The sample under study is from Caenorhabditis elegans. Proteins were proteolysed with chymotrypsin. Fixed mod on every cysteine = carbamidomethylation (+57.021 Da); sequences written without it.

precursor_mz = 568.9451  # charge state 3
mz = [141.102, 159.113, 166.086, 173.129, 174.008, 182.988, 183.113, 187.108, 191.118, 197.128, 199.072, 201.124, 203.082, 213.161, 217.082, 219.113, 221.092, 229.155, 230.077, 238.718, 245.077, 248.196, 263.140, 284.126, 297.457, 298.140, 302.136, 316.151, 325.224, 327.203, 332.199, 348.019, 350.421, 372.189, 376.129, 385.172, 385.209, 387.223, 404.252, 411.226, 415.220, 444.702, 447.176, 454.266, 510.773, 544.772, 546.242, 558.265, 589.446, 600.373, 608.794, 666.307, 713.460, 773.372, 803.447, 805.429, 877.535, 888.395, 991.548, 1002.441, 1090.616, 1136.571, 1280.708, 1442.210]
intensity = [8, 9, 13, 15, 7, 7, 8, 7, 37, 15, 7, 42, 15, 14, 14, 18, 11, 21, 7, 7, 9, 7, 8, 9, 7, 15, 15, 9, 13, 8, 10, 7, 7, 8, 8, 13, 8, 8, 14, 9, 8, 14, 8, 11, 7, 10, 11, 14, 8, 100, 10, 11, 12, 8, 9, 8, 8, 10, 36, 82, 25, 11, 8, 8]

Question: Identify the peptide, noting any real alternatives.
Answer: HGDHVGGIDNITDEIL [confident, 99%]

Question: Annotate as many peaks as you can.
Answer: b4 447.176 | b5 546.242 | b6²⁺ 302.136 | b8 773.372 | b9 888.395 | b9²⁺ 444.702 | b10 1002.441 | b11²⁺ 558.265 | b12²⁺ 608.794 | b13²⁺ 666.307 | int VGGI 327.203

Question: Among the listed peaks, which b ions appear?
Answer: b4, b5, b6, b8, b9, b10, b11, b12 and b13.

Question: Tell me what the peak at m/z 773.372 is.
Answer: The annotation at m/z 773.372 is b8, which stands for the first 8 residues (HGDHVGGI), charge 1+.

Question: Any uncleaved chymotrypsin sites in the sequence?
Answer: Missed sites: 0.